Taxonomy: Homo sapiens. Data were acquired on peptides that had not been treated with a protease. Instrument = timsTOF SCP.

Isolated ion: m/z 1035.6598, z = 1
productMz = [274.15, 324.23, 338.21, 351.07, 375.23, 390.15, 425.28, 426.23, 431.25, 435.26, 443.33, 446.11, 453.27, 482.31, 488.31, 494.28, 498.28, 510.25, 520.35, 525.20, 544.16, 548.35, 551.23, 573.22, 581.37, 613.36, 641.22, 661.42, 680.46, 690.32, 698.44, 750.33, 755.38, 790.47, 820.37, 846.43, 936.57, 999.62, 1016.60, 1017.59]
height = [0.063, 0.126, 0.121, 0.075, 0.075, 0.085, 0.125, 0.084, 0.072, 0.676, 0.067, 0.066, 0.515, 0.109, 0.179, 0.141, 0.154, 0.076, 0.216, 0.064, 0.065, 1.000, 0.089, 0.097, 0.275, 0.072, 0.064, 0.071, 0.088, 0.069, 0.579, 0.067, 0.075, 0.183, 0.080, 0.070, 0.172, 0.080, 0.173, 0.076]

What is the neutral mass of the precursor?
It is 1034.653 Da, since (m/z − 1.00728) × 1 gives that value.

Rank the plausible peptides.
[Gln->pyro-Glu]-QLLPLLEKV, probability 0.99

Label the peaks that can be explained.
y3 at 375.23; y4 at 488.31; y6 at 698.44; b3 at 338.21; b4 at 435.26; b5 at 548.35; b6 at 661.42; b7 at 790.47; a5 at 520.35; LLP internal at 324.23; PLLE internal at 453.27; PLLEK internal at 581.37

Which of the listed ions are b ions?
b3, b4, b5, b6 and b7.

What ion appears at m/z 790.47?
The signal at m/z 790.47 is annotated b7: the first 7 residues (QLLPLLE), charge 1+.

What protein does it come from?
Transport and Golgi organization protein 6 homolog (TANGO6, Q9C0B7), residues 720 to 728.

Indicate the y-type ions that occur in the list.
y3, y4 and y6.